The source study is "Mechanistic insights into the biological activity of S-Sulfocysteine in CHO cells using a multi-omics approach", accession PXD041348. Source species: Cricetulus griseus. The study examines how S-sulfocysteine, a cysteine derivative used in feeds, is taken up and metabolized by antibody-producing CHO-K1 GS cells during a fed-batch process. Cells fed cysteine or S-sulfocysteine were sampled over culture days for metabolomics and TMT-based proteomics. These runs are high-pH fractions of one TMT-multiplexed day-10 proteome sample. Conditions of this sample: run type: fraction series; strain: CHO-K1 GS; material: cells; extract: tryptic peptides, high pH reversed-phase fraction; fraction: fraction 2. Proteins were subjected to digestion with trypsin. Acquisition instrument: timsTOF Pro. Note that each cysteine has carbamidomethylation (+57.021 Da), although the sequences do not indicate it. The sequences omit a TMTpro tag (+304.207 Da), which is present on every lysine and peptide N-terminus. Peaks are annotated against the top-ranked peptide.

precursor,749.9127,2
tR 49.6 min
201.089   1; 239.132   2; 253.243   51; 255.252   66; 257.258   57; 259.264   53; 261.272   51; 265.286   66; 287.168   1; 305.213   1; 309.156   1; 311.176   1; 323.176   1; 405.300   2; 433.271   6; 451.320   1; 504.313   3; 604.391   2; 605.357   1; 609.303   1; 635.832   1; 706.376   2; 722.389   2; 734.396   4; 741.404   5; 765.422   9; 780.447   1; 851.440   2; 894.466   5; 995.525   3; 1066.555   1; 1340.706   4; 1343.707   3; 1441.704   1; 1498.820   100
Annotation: p (1498.820), y4 (765.422), b1 (433.271), p-NH3++ (741.404), y5 (894.466), b4 (734.396), y6 (995.525), b2 (504.313), y7 (1066.555), y1 (451.320), whole tag (305.213), b3 (605.357)
Call: QATEGPCK
Reliability: 90%
Close rivals: none close
Modified residues: only the fixed ones; Precursor mass error: +0.1 ppm; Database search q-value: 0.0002; Measured neutral mass: 1497.811 Da